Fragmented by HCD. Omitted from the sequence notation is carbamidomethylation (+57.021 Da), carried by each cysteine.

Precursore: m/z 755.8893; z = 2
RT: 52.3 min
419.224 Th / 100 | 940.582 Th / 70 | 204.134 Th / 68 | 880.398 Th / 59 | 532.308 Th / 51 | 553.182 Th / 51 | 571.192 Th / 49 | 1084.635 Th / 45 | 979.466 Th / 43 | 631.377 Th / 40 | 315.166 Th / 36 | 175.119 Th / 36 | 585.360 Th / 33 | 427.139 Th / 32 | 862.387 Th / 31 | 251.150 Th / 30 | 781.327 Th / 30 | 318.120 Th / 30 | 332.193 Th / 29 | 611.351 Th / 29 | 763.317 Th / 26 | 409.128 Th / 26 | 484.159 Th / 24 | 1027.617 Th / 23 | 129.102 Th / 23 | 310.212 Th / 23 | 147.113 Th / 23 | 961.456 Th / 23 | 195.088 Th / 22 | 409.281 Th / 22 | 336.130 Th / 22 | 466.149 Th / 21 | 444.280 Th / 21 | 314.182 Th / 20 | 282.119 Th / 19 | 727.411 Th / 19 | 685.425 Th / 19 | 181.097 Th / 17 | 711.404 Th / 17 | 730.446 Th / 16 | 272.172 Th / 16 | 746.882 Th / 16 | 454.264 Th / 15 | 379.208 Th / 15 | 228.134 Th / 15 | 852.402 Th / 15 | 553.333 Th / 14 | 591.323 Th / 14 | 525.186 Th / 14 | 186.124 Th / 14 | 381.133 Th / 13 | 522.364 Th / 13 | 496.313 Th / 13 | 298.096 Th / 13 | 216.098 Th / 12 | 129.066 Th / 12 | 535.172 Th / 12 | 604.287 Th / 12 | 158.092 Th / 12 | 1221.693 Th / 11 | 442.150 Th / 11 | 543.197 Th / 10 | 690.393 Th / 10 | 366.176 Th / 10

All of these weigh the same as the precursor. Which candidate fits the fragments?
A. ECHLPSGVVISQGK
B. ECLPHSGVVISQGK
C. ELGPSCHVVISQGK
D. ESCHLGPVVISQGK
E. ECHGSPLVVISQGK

E fits best. Series b and y, matched ions: 14 for A, 12 for B, 10 for C, 10 for D and 18 for E.

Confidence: confident
Fragment annotation: y(4) 419.224 | y(9) 940.582 | y(2) 204.134 | b(8) 880.398 | y(5) 532.308 | b(5)-H2O 553.182 | b(5) 571.192 | y(11) 1084.635 | b(9) 979.466 | y(6) 631.377 | y(3)-NH3 315.166 | b(3) 427.139 | b(8)-H2O 862.387 | b(7) 781.327 | y(3) 332.193 | y(12)^2 611.351 | b(7)-H2O 763.317 | b(3)-H2O 409.128 | b(4) 484.159 | y(10) 1027.617 | y(1)-H2O 129.102 | int PLV 310.212 | y(1) 147.113 | b(9)-H2O 961.456 | int HG 195.088 | int PLVV 409.281 | b(4)-H2O 466.149 | y(3)-H2O 314.182 | int HGS 282.119 | y(7) 730.446 | prec-H2O^2 746.882 | a(8) 852.402 | y(2)-H2O 186.124 | int PLVVI 522.364 | int CH 298.096 | int SQ 216.098 | y(12) 1221.693 | int CHGS 442.150 | a(5) 543.197